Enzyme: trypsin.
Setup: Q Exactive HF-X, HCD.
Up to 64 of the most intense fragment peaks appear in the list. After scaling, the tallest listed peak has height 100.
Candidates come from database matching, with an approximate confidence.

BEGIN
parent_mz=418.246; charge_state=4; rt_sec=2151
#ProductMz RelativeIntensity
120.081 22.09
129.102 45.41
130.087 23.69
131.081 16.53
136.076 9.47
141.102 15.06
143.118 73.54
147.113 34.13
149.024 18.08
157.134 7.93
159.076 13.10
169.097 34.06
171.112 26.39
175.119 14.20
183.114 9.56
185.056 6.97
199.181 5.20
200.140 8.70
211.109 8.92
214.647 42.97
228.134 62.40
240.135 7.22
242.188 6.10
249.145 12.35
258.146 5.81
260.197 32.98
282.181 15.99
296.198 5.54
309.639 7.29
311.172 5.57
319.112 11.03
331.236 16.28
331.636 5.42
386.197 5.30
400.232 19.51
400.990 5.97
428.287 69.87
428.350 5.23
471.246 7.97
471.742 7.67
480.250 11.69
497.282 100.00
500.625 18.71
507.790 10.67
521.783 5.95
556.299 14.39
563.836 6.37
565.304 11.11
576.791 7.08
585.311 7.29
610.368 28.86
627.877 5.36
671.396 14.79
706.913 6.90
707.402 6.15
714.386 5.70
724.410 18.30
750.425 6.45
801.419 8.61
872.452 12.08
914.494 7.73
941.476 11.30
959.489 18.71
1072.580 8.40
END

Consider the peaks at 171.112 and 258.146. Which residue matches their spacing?
Taking the difference yields 87.034, in agreement with serine (S), residue mass 87.032.

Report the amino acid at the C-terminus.
K, lysine.

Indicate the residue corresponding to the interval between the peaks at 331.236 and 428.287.
Spacing 97.051 -> proline (P), residue mass 97.053.

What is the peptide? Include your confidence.
AVSASKERGGVSLPALK [secure, 99%]

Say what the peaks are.
129.102 = y1-H2O | 130.087 = y1-NH3 | 143.118 = a2 | 147.113 = y1 | 171.112 = b2 | 214.647 = y4^2 | 240.135 = b3-H2O | 242.188 = y2-H2O | 258.146 = b3 | 260.197 = y2 | 282.181 = internal LPA | 311.172 = b4-H2O | 331.236 = y3 | 428.287 = y4 | 500.625 = y15^3 | 521.783 = b11^2 | 556.299 = b12-H2O^2 | 563.836 = y11^2 | 565.304 = b12^2 | 627.877 = y12^2 | 671.396 = y13^2 | 706.913 = y14^2 | 750.425 = y15^2

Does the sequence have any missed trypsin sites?
Missed sites: 2, after K6 and R8.

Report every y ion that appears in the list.
y1, y2, y3, y4, y11, y12, y13, y14 and y15.